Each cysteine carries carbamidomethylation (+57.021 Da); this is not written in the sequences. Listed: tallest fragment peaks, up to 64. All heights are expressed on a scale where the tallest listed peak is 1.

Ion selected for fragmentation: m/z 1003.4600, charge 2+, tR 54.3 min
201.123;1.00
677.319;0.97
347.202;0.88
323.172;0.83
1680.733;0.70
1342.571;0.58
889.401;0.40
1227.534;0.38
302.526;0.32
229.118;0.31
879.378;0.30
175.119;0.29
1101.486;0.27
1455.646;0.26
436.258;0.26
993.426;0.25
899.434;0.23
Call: EVPPQLN(+0.98)SFNSDGSADTAR (secure)
Mods: deamidation on N7 | Chemical formula: C83H128N24O34 | Calculated monoisotopic mass: 2004.9025 Da | Error: +1.5 ppm | Share of listed intensity explained: 90% | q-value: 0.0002 | Residues the ladder does not order: E1-V2, P4-Q5, S8-F9, S11-D12, G13-D16, T17-A18
Labelled peaks:
m/z 201.12: a2
m/z 677.32: y7
m/z 347.20: y3
m/z 323.17: internal-PPQ
m/z 1680.73: y16
m/z 1342.57: y13
m/z 889.40: y17++
m/z 1227.53: y12
m/z 229.12: b2
m/z 879.38: y9
m/z 175.12: y1
m/z 1455.65: y14
m/z 436.26: internal-PPQL
m/z 993.43: y10

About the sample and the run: This one is from Microbacterium sp. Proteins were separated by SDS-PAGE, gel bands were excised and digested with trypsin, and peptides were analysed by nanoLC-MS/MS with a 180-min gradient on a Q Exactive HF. Recorded for this sample: strain: HG3. Proteins were proteolysed with trypsin. Data acquired on Q Exactive HF.